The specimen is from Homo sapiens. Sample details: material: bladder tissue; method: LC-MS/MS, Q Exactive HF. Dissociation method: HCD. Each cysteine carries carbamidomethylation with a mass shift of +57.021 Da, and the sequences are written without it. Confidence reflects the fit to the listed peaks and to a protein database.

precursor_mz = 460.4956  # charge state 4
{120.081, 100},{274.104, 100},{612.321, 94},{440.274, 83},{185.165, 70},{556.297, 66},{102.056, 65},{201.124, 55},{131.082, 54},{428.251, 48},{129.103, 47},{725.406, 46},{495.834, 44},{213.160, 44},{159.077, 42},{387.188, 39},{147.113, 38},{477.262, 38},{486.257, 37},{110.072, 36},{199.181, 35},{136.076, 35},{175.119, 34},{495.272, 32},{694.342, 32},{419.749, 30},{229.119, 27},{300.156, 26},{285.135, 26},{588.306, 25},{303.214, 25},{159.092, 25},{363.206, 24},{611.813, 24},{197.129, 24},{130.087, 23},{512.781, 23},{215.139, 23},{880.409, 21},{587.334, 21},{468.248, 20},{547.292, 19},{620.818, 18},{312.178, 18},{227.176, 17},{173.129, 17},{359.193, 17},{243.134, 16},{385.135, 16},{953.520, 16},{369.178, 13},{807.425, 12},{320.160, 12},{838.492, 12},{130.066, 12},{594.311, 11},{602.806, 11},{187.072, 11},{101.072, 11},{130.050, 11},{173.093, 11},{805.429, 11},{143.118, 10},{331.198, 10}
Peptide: VLSADLESADLLGDHRK
Estimated confidence: almost certain, 99%
Modified residues: none; Cleavages seen: 12 of 16; Protein: Protein TMED8 (TMED8, Q6PL24); Location: 135-151
Ion assignments: 102.056 = E immonium | 110.072 = H immonium | 129.103 = y1-H2O | 130.087 = y1-NH3 | 147.113 = y1 | 185.165 = a2 | 213.160 = b2 | 274.104 = internal SAD | 300.156 = internal ADL | 303.214 = y2 | 363.206 = y6 2+ | 387.188 = internal LSAD | 419.749 = y7 2+ | 440.274 = y3 | 468.248 = b5-H2O | 477.262 = y8 2+ | 486.257 = b5 | 512.781 = y9 2+ | 547.292 = y10-H2O 2+ | 556.297 = y10 2+ | 594.311 = y5-H2O | 611.813 = y11-H2O 2+ | 612.321 = y5 | 620.818 = y11 2+ | 725.406 = y6 | 838.492 = y7 | 953.520 = y8